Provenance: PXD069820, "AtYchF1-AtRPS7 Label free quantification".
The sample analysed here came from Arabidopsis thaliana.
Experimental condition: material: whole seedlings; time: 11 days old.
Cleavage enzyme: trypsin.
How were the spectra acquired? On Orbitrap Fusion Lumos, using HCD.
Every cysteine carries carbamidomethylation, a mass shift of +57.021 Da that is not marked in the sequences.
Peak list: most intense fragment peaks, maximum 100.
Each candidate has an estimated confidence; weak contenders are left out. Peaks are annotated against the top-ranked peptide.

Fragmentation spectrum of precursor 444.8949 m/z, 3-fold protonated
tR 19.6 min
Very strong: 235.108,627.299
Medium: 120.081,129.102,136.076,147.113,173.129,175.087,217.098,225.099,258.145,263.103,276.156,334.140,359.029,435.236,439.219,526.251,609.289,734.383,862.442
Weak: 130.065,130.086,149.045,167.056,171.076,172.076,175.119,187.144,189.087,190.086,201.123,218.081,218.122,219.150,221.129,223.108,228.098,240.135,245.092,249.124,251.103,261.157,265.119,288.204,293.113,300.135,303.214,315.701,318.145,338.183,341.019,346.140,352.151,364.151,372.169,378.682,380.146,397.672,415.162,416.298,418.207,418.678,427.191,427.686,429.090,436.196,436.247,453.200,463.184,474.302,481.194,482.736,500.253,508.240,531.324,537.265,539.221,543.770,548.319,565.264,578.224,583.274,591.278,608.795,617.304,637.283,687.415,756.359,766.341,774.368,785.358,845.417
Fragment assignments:
120.081: imm. F
136.076: imm. Y
175.119: y(1)
218.122: y(3)++
219.150: a(2)
338.183: y(2)
418.207: y(3)-NH3
435.236: y(3)
439.219: parent-NH3+++
500.253: y(8)++
543.770: y(9)++
548.319: y(4)
608.795: y(10)-NH3++
617.304: y(10)++
734.383: y(6)
785.358: b(7)
845.417: y(7)-NH3
862.442: y(7)
Peptide: VFSHQGEIPYR
Estimated confidence: very strong, 99%
Mods: none | Precursor mass error: +0.5 ppm | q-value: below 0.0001 | Neutral mass: 1331.663 Da | Order not fixed by the main ion series: G6-E7
Further peaks fit a co-eluting peptide: DFTSYEK/2 at m/z 445.20, with y(1) 147.113, b(2) 263.103, y(2) 276.156, b(3) 364.151, y(4) 526.251, y(5) 627.299, y(6) 774.368